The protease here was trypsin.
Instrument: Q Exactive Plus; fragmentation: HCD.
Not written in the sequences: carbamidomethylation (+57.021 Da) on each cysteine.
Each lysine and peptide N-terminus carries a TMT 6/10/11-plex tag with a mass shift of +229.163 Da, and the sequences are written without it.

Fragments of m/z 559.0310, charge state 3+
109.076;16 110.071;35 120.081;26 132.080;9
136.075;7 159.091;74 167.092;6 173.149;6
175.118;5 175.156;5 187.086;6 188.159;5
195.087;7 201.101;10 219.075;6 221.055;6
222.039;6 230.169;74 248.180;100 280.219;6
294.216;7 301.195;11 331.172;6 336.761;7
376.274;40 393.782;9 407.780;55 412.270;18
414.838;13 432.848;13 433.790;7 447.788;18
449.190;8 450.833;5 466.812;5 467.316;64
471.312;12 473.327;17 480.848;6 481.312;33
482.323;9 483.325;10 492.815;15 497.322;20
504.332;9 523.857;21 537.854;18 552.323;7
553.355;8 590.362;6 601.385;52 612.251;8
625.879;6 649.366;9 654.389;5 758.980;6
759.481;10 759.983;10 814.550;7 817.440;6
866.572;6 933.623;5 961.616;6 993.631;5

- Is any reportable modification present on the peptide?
  Negative.

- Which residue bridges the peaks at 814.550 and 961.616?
  Gap of 147.066 observed, consistent with residue mass 147.068 for phenylalanine (F).

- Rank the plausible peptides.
  KLNFLPQK (99%)

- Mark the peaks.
  y1 376.274, y2 504.332, y3 601.385, y3^2 301.195, b1^2 294.216, b3 814.550, b3^2 407.780, b4 961.616, b4^2 481.312, b5^2 537.854, a4 933.623, p-NH3^3 553.355, Imm-F 120.081, tag ion 230.169

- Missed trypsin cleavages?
  1 altogether: after K1.

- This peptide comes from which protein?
  Ribosome biogenesis protein BOP1 (Bop1, P97452), residues 325 to 332.